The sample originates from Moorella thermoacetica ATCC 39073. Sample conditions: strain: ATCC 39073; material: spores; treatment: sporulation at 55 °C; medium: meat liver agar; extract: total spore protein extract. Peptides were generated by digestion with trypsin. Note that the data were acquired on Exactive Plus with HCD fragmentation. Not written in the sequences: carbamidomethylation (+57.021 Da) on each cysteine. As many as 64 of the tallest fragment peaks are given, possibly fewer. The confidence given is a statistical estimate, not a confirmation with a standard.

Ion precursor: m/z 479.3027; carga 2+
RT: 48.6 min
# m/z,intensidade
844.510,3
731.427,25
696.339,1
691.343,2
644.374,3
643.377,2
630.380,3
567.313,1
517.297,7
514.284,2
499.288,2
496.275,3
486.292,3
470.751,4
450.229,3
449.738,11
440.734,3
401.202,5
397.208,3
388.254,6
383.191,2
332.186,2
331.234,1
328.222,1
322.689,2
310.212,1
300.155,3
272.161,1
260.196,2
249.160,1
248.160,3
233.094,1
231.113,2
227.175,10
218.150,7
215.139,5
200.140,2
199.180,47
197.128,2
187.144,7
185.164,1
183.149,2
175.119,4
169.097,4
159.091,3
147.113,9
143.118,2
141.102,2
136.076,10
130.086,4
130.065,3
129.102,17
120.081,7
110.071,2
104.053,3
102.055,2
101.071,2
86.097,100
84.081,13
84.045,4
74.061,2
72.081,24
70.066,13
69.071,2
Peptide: IITIEGIAK (0.99)
Modified residues: none
Elemental formula: C44H80N10O13
Error: +0.2 ppm
Matched intensity: 67%
Protein: (2Fe-2S)-binding protein (Moth_1958, Q2RH33)
Location: 73-81
Measured neutral mass: 956.591 Da
Order not shown by the fragments: none
Explained peaks:
m/z 74.06: imm. T
m/z 84.05: imm. E-H2O
m/z 84.08: imm. K-NH3
m/z 86.10: imm. L/I
m/z 102.06: imm. E
m/z 129.10: y1-H2O
m/z 130.09: y1-NH3
m/z 147.11: y1
m/z 187.14: int. IT-CO
m/z 197.13: int. IT-H2O
m/z 199.18: a2
m/z 200.14: y2-H2O
m/z 215.14: int. IT
m/z 218.15: y2
m/z 227.18: b2
m/z 300.16: int. IEG
m/z 310.21: b3-H2O
m/z 328.22: b3
m/z 331.23: y3
m/z 388.25: y4
m/z 401.20: int. TIEG
m/z 499.29: y5-H2O
m/z 517.30: y5
m/z 630.38: y6
m/z 731.43: y7
m/z 844.51: y8